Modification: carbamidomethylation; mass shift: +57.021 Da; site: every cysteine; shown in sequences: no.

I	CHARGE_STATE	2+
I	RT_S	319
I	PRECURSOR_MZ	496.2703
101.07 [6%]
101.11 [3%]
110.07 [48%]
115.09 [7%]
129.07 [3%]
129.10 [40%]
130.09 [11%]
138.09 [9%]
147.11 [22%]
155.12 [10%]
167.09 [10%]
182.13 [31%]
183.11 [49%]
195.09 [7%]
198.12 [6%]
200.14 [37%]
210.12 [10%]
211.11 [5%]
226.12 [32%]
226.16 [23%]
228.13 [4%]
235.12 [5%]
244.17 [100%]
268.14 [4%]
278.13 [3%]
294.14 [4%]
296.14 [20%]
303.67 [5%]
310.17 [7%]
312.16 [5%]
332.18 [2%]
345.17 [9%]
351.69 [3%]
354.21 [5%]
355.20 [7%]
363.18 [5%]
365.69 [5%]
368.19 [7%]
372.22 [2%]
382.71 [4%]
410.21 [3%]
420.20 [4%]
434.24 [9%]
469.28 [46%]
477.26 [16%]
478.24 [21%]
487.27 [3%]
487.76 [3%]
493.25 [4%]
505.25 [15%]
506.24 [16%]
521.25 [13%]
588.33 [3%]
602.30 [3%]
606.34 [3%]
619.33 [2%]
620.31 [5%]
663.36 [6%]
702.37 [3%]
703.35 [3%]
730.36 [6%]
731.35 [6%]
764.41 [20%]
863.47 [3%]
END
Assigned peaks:
m/z 101.07: a1+
m/z 101.11: K immonium
m/z 110.07: H immonium
m/z 129.10: y1-H2O+
m/z 130.09: y1-NH3+
m/z 147.11: y1+
m/z 167.09: int GH-CO
m/z 195.09: int GH
m/z 198.12: int PQ-CO
m/z 200.14: a2+
m/z 210.12: b2-H2O+
m/z 211.11: b2-NH3+
m/z 226.12: int PQ
m/z 226.16: y2-H2O+
m/z 228.13: b2+
m/z 235.12: int HP
m/z 244.17: y2+
m/z 278.13: int TGH-H2O
m/z 296.14: int TGH
m/z 303.67: y5++
m/z 312.16: b3-NH3+
m/z 332.18: y6++
m/z 354.21: y3-H2O+
m/z 355.20: y3-NH3+
m/z 363.18: int HPQ
m/z 365.69: b7-H2O++
m/z 368.19: b4-H2O+
m/z 372.22: y3+
m/z 382.71: y7++
m/z 420.20: int GHPQ
m/z 469.28: y4+
m/z 487.27: parent-H2O++
m/z 487.76: parent-NH3++
m/z 505.25: b5-H2O+
m/z 506.24: b5-NH3+
m/z 602.30: b6-H2O+
m/z 606.34: y5+
m/z 620.31: b6+
m/z 663.36: y6+
m/z 730.36: b7-H2O+
m/z 731.35: b7-NH3+
m/z 764.41: y7+
m/z 863.47: y8+
Peptide call: QVTGHPQPK
Match confidence: 0.99
PTMs: none | Calculated mass: 990.5247 Da | Precursor mass error: +1.4 ppm | Share of listed intensity explained: 73% | From protein: Myosin XVB (Myo15b, I7HPW8) | Position in protein: 2650-2658 | Species: Mus musculus | Residues the ladder does not order: none

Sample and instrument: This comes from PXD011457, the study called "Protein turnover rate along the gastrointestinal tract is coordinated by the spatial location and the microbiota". The biological material was derived from Mus musculus. The study measures protein turnover and expression of intestinal epithelial cell proteins in mice by in vivo stable isotope labelling over time. Five intestinal segments are compared, and germ-free mice are compared with conventionally raised mice. Sample conditions: fraction: SAX fraction pH 11. Digestion was done with trypsin. Fragmentation mode: HCD.